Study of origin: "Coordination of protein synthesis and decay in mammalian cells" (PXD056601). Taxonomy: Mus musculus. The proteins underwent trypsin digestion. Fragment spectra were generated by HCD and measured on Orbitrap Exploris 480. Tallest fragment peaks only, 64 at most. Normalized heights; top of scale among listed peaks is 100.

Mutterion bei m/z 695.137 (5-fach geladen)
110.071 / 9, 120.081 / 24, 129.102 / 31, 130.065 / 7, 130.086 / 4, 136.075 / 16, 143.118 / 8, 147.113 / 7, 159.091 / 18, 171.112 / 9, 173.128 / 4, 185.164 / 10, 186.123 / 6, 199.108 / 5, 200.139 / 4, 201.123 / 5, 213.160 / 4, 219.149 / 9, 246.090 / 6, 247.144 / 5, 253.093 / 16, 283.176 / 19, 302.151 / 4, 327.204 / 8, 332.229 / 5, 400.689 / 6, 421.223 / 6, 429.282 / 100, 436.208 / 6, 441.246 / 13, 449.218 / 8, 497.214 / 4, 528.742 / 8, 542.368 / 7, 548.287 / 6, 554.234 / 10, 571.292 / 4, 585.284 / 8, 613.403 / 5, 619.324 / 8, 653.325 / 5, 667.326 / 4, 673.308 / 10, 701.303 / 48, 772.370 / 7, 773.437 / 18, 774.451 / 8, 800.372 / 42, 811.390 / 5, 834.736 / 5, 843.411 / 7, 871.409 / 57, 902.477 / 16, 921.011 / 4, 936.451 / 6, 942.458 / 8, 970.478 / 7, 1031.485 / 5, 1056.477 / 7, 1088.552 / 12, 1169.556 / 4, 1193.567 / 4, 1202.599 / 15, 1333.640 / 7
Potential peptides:
1. DHPFGFVAVPTKNPDGTMNLMNWEC(+57.02)AIPGKK (0.99)
PTMs: carbamidomethylation on C25 | Share of listed intensity explained: 83% | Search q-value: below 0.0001 | From protein: SUMO-conjugating enzyme UBC9 (Ube2i, P63280) | Species: Mus musculus | Neutral mass: 3470.649 Da | Residues the ladder does not order: D1-H2, P3-F4, P10-N13, P14-L20, G29-K30
Peak annotations:
147.113  y1
332.229  y3
429.282  y4
542.368  y5
613.403  y6
773.437  y7
902.477  y8
1088.552  y9
1202.599  y10
1333.640  y11
667.326  y11 2+
1031.485  y18 2+
834.736  y22 3+
253.093  b2
497.214  b4
554.234  b5
701.303  b6
800.372  b7
400.689  b7 2+
871.409  b8
436.208  b8 2+
970.478  b9
129.102  y1-H2O
130.086  y1-NH3
772.370  y13-NH3 2+
673.308  a6
843.411  a8
143.118  int VA-CO
171.112  int VA
186.123  int GK
199.108  int PT
219.149  int FV-CO
246.090  int MN
247.144  int FV
283.176  int PGK
302.151  int PFG
327.204  int PTK
441.246  int PTKN
449.218  int PFGF
548.287  int PFGFV
619.324  int PFGFVA
653.325  int PTKNPD
110.071  H immonium
120.081  F immonium
159.091  W immonium